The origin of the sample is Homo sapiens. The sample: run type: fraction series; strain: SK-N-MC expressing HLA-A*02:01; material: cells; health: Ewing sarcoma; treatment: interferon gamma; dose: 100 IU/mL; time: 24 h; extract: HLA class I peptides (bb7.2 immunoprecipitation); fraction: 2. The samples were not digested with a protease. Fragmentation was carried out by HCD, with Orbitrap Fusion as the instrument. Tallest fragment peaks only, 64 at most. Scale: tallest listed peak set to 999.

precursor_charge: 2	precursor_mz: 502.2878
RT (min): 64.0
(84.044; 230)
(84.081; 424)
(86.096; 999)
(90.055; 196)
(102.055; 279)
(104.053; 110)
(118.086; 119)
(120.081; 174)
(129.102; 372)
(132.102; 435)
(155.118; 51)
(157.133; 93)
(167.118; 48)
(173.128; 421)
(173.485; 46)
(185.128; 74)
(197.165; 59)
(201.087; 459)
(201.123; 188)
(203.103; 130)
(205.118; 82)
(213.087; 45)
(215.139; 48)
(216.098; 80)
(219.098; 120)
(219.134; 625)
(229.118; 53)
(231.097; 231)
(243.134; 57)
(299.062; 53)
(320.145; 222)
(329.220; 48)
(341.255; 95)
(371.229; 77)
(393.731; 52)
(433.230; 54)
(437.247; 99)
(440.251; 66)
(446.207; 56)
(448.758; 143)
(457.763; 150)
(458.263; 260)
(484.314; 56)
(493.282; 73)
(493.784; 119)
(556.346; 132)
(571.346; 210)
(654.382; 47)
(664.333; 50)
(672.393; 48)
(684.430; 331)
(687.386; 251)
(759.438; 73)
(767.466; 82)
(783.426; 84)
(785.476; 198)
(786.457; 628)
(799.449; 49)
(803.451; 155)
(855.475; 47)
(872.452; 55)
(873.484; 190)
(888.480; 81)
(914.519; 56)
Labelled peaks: imm(E-H2O) (84.044), imm(K-NH3) (84.081), imm(L/I) (86.096), y1 (90.055), imm(E) (102.055), a2 (173.128), y2-H2O (201.087), b2 (201.123), internal-TE-CO (203.103), internal-TE-H2O (213.087), internal-IT (215.139), y2 (219.098), internal-TE (231.097), internal-EL (243.134), y3 (320.145), b3 (329.220), internal-LKE (371.229), y4 (433.230), b4-H2O (440.251), b8-H2O^2 (448.758), b8^2 (457.763), b4 (458.263), internal-LKEL (484.314), prec-H2O^2 (493.282), b5 (571.346), b6 (684.430), b7-H2O (767.466), b7 (785.476), y7 (803.451), b8 (914.519)
Call: SLKELITEA
ID confidence: 99%
Mods: none; Share of listed intensity explained: 56%; Precursor neutral mass: 1002.561 Da; Stretches of unproven order: S1-L2